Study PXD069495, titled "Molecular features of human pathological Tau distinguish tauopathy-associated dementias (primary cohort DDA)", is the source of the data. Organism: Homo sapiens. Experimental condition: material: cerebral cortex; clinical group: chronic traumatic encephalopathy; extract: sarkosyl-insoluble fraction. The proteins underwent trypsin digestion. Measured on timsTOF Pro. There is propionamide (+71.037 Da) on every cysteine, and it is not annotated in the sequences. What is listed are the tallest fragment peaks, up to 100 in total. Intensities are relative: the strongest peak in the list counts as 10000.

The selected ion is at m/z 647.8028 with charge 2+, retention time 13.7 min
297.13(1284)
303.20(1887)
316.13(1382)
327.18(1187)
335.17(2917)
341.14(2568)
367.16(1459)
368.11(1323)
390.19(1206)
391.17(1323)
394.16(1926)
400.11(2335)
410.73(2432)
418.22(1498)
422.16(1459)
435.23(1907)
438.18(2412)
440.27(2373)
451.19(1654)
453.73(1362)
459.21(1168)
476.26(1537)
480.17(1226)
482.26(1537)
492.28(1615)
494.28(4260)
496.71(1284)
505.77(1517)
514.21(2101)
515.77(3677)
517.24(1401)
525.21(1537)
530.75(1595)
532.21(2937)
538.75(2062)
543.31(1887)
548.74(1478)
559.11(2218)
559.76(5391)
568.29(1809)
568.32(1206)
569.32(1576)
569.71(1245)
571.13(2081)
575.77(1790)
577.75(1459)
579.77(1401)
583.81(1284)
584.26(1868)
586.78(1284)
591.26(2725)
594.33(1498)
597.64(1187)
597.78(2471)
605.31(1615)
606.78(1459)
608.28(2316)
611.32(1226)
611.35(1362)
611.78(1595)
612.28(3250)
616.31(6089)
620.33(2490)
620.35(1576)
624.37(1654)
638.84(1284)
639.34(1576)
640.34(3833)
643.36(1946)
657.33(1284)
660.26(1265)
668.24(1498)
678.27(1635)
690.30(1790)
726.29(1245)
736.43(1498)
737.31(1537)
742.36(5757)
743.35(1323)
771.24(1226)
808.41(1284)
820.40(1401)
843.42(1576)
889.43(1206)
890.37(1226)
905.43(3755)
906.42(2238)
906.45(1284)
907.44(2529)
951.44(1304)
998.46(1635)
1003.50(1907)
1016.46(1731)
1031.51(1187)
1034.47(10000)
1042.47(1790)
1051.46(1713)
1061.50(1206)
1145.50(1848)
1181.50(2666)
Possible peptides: {"LM(ox)EYCQHGVK": "near certain, 99%"}
Monoisotopic mass: 1293.5846 Da
Error: +5.0 ppm
Bonds covered: 8 of 9
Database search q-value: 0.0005
Taxon: Homo sapiens
Precursor neutral mass: 1293.591 Da
Residues whose order the peaks leave open: V9-K10
Fragment matches: 303.20 y3 | 440.27 y4 | 568.32 y5 | 742.36 y6 | 905.43 y7 | 1034.47 y8 | 1181.50 y9 | 591.26 y9^2 | 496.71 b7^2 | 525.21 b8^2 | 1016.46 y8-H2O